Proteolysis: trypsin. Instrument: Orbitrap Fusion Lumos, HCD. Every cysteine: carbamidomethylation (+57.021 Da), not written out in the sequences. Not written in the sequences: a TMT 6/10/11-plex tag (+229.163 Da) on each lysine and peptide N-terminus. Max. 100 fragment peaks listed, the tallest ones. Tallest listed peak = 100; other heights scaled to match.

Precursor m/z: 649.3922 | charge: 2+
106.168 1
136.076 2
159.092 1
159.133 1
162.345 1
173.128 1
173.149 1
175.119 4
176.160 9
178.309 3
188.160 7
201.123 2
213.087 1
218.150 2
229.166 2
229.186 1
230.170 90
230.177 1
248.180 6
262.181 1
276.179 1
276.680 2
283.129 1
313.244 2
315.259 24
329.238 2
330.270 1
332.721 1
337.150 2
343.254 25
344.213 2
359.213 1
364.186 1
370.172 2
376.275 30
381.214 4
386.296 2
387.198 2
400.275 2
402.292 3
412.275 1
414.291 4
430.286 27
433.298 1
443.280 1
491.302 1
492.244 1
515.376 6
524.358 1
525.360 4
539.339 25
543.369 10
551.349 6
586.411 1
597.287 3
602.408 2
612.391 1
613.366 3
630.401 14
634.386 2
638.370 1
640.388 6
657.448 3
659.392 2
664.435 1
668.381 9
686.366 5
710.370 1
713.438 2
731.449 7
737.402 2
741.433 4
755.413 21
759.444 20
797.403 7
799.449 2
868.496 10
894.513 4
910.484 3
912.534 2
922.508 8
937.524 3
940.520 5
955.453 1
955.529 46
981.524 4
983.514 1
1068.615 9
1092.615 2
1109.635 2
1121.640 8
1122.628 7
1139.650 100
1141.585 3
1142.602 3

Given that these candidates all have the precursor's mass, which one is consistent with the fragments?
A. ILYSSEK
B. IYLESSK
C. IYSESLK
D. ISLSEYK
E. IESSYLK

Option D: ISLSEYK.

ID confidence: 99%
Fragment ions:
136.08	Imm-Y
173.13	internal-SL-CO
201.12	internal-SL
230.17	tag ion
315.26	a1
343.25	b1
376.28	y1
402.29	a2
412.28	b2-H2O
430.29	b2
515.38	a3
525.36	b3-H2O
539.34	y2
543.37	b3
602.41	a4
612.39	b4-H2O
630.40	b4
640.39	precursor-H2O 2+
668.38	y3
731.45	a5
737.40	y4-H2O
741.43	b5-H2O
755.41	y4
759.44	b5
868.50	y5
894.51	a6
922.51	b6
937.52	y6-H2O
955.53	y6